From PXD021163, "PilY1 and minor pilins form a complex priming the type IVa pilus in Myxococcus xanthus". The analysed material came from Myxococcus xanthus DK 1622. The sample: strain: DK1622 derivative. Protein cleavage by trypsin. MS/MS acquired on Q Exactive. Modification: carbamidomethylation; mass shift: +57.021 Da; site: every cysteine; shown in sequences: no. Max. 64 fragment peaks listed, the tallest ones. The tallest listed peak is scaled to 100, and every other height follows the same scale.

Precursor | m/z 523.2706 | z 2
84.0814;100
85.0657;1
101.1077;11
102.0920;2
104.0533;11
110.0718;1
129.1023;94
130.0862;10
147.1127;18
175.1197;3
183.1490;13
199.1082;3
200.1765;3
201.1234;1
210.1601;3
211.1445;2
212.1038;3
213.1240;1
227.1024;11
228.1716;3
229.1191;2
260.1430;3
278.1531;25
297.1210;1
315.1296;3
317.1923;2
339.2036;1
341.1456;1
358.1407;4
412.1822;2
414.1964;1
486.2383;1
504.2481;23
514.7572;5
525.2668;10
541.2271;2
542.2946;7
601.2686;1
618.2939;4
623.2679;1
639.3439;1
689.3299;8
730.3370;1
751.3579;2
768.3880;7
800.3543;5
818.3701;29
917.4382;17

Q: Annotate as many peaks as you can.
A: 84.08 [imm K-NH3] | 101.11 [a1] | 104.05 [imm M] | 129.10 [y1-H2O] | 130.09 [y1-NH3] | 147.11 [y1] | 199.11 [internal-PE-CO] | 200.18 [a2] | 201.12 [internal-VE-CO] | 210.16 [b2-H2O] | 211.14 [b2-NH3] | 212.10 [internal-NP] | 227.10 [internal-PE] | 228.17 [b2] | 229.12 [internal-VE] | 260.14 [y2-H2O] | 278.15 [y2] | 297.12 [internal-EAN-H2O] | 315.13 [internal-EAN] | 339.20 [b3-H2O] | 341.15 [internal-NPE] | 358.14 [internal-PEM] | 412.18 [internal-EANP] | 414.20 [internal-VEAN] | 486.24 [y4-H2O] | 504.25 [y4] | 514.76 [precursor-NH3²⁺] | 525.27 [b5-NH3] | 542.29 [b5] | 601.27 [y5-NH3] | 618.29 [y5] | 639.34 [b6] | 689.33 [y6] | 751.36 [b7-NH3] | 768.39 [b7] | 800.35 [y7-H2O] | 818.37 [y7] | 917.44 [y8]

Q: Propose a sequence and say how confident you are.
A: KVEANPEMK
Match probability: 0.99

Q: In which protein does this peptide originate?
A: Dipeptidyl-peptidase (MXAN_3774, Q1D5W7), residues 355 to 363.

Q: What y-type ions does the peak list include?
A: y1, y2, y4, y5, y6, y7 and y8.

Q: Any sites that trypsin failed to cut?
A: Missed cleavages: 1; C-terminal to K1.